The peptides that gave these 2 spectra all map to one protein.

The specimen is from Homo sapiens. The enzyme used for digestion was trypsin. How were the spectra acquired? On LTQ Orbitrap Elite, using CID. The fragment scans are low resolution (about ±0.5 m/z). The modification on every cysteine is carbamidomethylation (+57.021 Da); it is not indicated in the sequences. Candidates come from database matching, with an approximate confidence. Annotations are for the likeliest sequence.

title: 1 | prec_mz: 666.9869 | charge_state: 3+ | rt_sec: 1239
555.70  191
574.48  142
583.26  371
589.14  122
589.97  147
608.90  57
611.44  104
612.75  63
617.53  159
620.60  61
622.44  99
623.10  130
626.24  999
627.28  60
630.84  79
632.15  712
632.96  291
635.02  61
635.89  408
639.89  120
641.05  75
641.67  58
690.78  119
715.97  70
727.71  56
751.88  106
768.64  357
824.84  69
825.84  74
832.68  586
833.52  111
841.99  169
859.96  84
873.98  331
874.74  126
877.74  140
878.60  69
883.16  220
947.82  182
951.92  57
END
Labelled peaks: 583.26 [y11^2]; 841.99 [y15^2]; 877.74 [y16^2 +A]; 690.78 [b12^2]; 768.64 [b14^2 +GV]; 832.68 [b15^2 +Q]; 883.16 [b16^2 +T]; 589.14 [b16^3]; 947.82 [b17^2 +E]; 632.15 [b17^3]; 873.98 [b16-H2O^2]; 574.48 [y11-H2O^2 or b5]
Likeliest peptide: NMATRPYSIHAHGVQTES
Conf.: secure
Runners-up: none close

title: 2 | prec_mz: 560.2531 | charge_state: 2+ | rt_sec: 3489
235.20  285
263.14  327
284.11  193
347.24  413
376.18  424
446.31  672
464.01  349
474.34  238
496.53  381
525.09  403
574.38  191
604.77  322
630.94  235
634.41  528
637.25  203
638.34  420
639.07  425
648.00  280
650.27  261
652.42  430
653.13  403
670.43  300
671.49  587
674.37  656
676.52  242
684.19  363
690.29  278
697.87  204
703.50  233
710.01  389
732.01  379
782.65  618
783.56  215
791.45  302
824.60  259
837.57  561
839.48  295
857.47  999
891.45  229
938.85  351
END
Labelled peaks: 446.31 [y3 +YTY]; 574.38 [y4 +Q]; 703.50 [y5 +E]; 857.47 [y7 +PG]; 263.14 [b2 +VY]; 674.37 [b6]; 837.57 [b7 +Y]; 839.48 [y7-H2O]; 235.20 [a2]
Likeliest peptide: VYPGEQYTY
Conf.: secure
Runners-up: none close

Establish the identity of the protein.
Ceruloplasmin (CP, P00450).

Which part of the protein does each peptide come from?
VYPGEQYTY (149-157), NMATRPYSIHAHGVQTES (826-843).

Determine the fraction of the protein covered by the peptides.
Sequence coverage is 3% (27 of 1065 residues).